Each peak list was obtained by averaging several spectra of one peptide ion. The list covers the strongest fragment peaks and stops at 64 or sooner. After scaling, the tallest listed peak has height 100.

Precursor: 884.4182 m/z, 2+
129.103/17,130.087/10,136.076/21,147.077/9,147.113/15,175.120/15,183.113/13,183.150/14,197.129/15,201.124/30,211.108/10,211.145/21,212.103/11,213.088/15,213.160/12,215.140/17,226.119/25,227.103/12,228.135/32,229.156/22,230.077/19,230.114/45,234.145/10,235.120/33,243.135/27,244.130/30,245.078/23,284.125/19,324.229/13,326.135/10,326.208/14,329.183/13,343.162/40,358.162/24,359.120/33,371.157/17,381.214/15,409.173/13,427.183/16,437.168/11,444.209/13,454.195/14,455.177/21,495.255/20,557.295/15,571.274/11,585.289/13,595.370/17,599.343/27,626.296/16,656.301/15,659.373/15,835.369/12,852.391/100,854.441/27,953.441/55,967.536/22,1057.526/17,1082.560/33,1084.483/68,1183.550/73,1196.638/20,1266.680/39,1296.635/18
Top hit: LNDEIVMTPEMNFSK (confident, 99%)
Modified residues: none; Intensity explained: 44%; Order not shown by the fragments: L1-N2, P9-E10
Fragment assignments:
y(7) 852.39
y(10) 1183.55
y(9) 1084.48
y(8) 953.44
b(3) 343.16
NDE internal 359.12
b(2) 228.14
DEI internal 358.16
b(4)-NH3 455.18
y(4) 495.26
y(11) 1296.64
y(1)-H2O 129.10
y(5) 626.30
a(5) 557.30
y(1) 147.11
y(3) 381.21
b(4)-H2O 454.20
b(5) 585.29
y(7)-NH3 835.37
b(2)-NH3 211.11
y(2) 234.15
y(1)-NH3 130.09
b(3)-NH3 326.14

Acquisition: The sample originates from Escherichia coli. Fragmentation mode: HCD.